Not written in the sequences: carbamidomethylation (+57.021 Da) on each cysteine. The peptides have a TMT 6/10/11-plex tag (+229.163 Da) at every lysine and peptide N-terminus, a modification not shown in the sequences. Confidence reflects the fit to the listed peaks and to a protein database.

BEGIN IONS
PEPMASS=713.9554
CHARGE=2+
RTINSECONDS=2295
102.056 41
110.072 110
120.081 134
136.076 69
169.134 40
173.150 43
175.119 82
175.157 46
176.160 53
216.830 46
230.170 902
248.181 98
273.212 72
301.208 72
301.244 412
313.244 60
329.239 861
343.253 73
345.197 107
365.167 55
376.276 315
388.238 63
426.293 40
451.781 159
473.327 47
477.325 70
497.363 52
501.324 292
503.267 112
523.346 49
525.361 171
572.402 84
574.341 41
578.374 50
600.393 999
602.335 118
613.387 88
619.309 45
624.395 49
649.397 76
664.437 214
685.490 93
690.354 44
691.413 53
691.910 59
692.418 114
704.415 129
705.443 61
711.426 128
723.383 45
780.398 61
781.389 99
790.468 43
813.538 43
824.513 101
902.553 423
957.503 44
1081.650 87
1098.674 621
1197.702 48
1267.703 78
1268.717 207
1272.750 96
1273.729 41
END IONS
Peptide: VPVPLNTTK - 99%
Chemical formula: C60[13C]8H117N13[15N]2O17; Precursor mass error: +0.1 ppm; Bonds covered: 7 of 8; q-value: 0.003; Protein's organism: Rattus norvegicus; Neutral mass: 1425.896 Da; Order taken from the database: P4-L5
Annotated peaks: 230.17 (cleaved tag); 301.24 (a1+); 329.24 (b1+); 376.28 (y1+); 426.29 (b2+); 451.78 (y6++); 477.33 (y2+); 497.36 (a3+); 525.36 (b3+); 578.37 (y3+); 692.42 (y4+); 705.44 (parent-NH3++); 902.55 (y6+); 1081.65 (y8-NH3+); 1098.67 (y8+)

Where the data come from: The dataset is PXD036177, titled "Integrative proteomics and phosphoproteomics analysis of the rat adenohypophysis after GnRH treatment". organism=Rattus norvegicus. Sample details: material: adenohypophysis; multiplexed conditions: negative control and GnRH (gonadorelin) treated. Proteins were subjected to digestion with trypsin. Fragmentation was carried out by HCD, with Q Exactive HF as the instrument.